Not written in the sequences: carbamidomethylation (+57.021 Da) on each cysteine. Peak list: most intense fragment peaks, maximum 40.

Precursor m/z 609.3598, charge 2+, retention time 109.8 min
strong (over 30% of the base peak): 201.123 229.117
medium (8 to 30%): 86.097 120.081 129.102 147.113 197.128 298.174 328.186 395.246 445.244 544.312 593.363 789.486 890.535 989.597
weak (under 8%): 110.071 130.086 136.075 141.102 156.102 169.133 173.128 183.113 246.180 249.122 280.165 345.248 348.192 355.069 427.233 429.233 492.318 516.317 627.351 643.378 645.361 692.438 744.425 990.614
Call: DIVTPVTFVVK (99%)
PTMs: none; Elemental formula: C58H96N12O16; Theoretical neutral mass: 1216.7067 Da; Matched intensity: 85%; Backbone bonds with an ion: 9 of 10; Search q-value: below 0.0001; Protein match: Uncharacterized protein (MEDL_39, A0A8S3PP26); Taxon: Mytilus edulis; Order not fixed by the main ion series: D1-I2
Labelled peaks:
* 86.097 = imm L/I
* 120.081 = imm F
* 129.102 = y1-H2O
* 130.086 = y1-NH3
* 147.113 = y1
* 169.133 = PV-CO internal
* 197.128 = PV internal
* 201.123 = a2
* 229.117 = b2
* 246.180 = y2
* 249.122 = TF internal
* 280.165 = VTP-H2O internal
* 298.174 = VTP internal
* 328.186 = b3
* 345.248 = y3
* 348.192 = VTF internal
* 395.246 = y7++
* 429.233 = b4
* 445.244 = PVTF internal
* 492.318 = y4
* 544.312 = PVTFV internal
* 593.363 = y5
* 643.378 = PVTFVV internal
* 692.438 = y6
* 789.486 = y7
* 890.535 = y8
* 989.597 = y9

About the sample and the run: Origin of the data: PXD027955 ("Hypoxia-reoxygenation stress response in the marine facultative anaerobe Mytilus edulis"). Biological source: Mytilus edulis. Sample conditions: material: digestive gland mitochondria; extract: phosphoprotein enrichment; treatment: normoxic control. The digesting enzyme was trypsin. Measured on Q Exactive.